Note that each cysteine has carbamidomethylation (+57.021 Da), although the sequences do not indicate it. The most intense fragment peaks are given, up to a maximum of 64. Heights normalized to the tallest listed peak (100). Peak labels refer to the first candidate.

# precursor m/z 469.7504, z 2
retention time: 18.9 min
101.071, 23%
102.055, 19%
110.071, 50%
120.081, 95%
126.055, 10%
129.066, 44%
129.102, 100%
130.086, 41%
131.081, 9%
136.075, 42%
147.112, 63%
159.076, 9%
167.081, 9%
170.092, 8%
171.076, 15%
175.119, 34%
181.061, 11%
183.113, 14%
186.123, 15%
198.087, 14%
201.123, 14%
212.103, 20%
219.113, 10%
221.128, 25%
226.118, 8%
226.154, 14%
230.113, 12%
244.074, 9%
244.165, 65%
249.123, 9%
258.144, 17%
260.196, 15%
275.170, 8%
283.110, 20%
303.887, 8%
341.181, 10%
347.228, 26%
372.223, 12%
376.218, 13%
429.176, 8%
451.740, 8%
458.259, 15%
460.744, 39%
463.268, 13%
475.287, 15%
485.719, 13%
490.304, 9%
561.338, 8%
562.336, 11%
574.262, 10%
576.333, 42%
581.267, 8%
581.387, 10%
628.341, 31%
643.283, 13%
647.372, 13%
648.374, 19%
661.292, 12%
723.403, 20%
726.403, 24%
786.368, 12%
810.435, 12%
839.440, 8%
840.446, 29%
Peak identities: y1 147.112, y2 260.196, y3 347.228, y4 475.287, y5 576.333, y6 723.403, y7 810.435, y1-H2O 129.102, y1-NH3 130.086, y4-NH3 458.259, b2-H2O 198.087, b5-H2O 574.262, b6-H2O 661.292, a1 101.071, parent-H2O²⁺ 460.744, Imm-F 120.081
Potential peptides:
1. QSFTQSLK (confidence 99%)
Calculated mass: 937.4869 Da; Precursor mass error: -0.7 ppm; Matched intensity: 41%; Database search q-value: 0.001; From protein: Kinesin-like protein KIF13A (KIF13A, Q9H1H9); Residues: 1282-1289; Neutral mass: 937.486 Da; Residues the ladder does not order: none

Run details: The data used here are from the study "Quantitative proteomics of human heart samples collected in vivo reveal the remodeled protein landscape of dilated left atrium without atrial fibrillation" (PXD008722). The sample was taken from Homo sapiens. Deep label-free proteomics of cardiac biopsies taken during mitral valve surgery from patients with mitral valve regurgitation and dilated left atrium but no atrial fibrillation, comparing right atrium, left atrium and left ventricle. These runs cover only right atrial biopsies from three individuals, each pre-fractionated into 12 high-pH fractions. Recorded for this sample: material: right atrium biopsy; clinical group: mitral valve regurgitation; fraction: 4. Enzymatic digestion was performed using trypsin. Peptides were fragmented with HCD and the spectra were recorded on Q Exactive.